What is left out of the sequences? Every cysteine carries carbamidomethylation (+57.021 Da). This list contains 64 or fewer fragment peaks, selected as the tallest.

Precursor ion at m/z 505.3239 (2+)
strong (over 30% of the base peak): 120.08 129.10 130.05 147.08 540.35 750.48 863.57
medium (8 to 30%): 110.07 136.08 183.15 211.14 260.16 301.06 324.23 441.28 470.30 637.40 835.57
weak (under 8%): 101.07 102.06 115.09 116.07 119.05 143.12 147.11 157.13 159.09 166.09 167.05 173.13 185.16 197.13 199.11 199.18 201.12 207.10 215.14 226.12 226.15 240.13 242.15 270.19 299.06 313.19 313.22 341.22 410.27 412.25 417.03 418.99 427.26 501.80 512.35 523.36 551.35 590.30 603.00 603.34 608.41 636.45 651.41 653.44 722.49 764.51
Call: KAIGAVPLIQ, 99%
Modified residues: none
Molecular formula: C47H84N12O12
Monoisotopic mass: 1008.6332 Da
Error: +0.1 ppm
Measured neutral mass: 1008.633 Da
Residues the ladder does not order: K1-I3, G4-A5
Ions assigned: y1+ +Q = 147.08, y2+ +I = 260.16, y4+ +PL = 470.30, b3+ +KAI = 313.22, b5+ +GA = 441.28, b6+ +V = 540.35, b7+ +P = 637.40, b8+ +L = 750.48, b9+ +I = 863.57, y1-NH3+ = 130.05, y2-H2O+ = 242.15, a6+ = 512.35, a8+ = 722.49, a9+ = 835.57, int(PL-CO) = 183.15, int(VP) = 197.13, int(PL) = 211.14, int(AIGA) = 313.19, int(PLI) = 324.23, int(IGAV) = 341.22

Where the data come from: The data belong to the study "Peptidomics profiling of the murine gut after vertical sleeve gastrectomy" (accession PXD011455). Species of origin: Mus musculus. Experimental condition: extract: 80% acetonitrile supernatant, HLB solid phase extraction, reduced and alkylated peptides. Proteolytic digestion was not part of the sample preparation. Measured on Q Exactive.